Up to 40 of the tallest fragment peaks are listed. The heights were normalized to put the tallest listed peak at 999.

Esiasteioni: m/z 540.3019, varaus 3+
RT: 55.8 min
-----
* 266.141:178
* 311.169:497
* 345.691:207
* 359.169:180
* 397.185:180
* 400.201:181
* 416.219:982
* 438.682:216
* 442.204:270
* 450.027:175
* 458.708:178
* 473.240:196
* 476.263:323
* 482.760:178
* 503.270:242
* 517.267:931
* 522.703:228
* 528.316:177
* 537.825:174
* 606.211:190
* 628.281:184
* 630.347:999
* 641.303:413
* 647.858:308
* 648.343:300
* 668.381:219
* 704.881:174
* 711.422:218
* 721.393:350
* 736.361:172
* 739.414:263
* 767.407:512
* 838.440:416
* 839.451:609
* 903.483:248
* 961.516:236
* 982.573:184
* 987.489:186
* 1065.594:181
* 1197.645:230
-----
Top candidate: IPNVMLLAHLTPGSR (very strong)
Modifications: none; Chemical formula: C72H123N21O19S; Theoretical neutral mass: 1617.9025 Da; Mass error: -11.5 ppm; Intensity explained: 44%; Bonds covered: 8 of 14; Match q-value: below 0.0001; Precursor neutral mass: 1617.884 Da
Labelled peaks:
  311.17 internal PNV
  416.22 y4
  442.20 internal PNVM
  476.26 y9²⁺
  517.27 y5
  630.35 y6
  647.86 y12²⁺
  704.88 y13²⁺
  767.41 y7
  838.44 y8

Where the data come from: Sample conditions: organism: Macaca fascicularis; material: sperm. Digestion of the proteins employed trypsin. Run on timsTOF Pro.